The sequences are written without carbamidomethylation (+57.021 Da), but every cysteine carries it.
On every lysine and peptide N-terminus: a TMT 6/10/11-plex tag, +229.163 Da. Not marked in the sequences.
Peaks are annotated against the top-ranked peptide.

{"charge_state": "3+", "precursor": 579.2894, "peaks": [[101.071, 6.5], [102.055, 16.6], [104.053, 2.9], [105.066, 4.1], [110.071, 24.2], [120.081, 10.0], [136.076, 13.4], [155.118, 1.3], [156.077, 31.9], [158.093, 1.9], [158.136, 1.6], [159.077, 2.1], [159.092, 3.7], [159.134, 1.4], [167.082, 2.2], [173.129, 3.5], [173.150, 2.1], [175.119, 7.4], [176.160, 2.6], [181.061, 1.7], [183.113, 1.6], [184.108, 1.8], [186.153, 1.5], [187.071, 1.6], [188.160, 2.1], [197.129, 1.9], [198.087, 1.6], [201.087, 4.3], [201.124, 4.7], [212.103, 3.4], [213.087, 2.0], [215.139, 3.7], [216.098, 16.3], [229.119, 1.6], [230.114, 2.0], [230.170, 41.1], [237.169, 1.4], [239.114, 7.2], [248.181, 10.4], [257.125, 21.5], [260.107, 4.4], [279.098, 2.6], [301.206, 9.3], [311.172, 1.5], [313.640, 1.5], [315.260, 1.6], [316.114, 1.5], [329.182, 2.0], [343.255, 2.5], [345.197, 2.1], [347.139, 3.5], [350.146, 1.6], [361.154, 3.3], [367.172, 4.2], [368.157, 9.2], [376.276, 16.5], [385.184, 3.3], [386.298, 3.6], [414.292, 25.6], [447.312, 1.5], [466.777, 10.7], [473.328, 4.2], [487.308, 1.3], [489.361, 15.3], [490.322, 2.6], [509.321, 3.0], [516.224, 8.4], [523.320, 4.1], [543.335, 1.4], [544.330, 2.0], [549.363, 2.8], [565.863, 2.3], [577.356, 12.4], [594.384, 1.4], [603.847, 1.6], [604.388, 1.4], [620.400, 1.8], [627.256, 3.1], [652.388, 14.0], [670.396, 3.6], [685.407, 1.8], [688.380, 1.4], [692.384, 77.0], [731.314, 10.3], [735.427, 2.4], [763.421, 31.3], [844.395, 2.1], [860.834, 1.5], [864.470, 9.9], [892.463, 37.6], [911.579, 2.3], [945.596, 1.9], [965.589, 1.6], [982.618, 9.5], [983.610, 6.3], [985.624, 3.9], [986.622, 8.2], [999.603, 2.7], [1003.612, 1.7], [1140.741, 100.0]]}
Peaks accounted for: b4 692.384, intact tag 230.170, b6 892.463, y1 156.077, b5 763.421, b2 414.292, imm(H) 110.071, y2 257.125, imm(E) 102.055, internal-SQ 216.098, imm(Y) 136.076, b3 577.356, y6 731.314, a6 864.470, b1 301.206, y3-17 368.157, y4 516.224, y2-18 239.114, imm(Q) 101.071, internal-LS 201.124, internal-QM 260.107, internal-AE 201.087, y3-18 367.172, a2 386.298, internal-LS-28 173.129, internal-SQM 347.139, internal-QT-18 212.103, y3 385.184, internal-MQT 361.154, y5-17 627.256, imm(M) 104.053, a3 549.363, internal-YD 279.098, a5 735.427, y7 844.395, internal-DA-28 159.077, internal-LSQ 329.182, internal-QT 230.114, internal-LS-18 183.113, internal-DA 187.071, internal-SQ-18 198.087, internal-DAE 316.114, y5-18^2+ 313.640, internal-LSQ-18 311.172
Putative peptide: ALYDAELSQMQTH, firm
Mods: only the fixed ones
Chemical formula: C72[13C]4H119N18[15N]O25S
Calculated mass: 1734.8450 Da
Error: +0.8 ppm
Share of listed intensity explained: 61%
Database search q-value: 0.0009
Observed mass: 1734.846 Da
Termini: one end was not made by the enzyme
Order not shown by the fragments: S8-Q9

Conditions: In terms of species, the sample is from Homo sapiens. The protein sample was treated with trypsin for digestion. Data acquired on Q Exactive HF-X. Charge deconvolution was applied to those fragments whose charge was readable.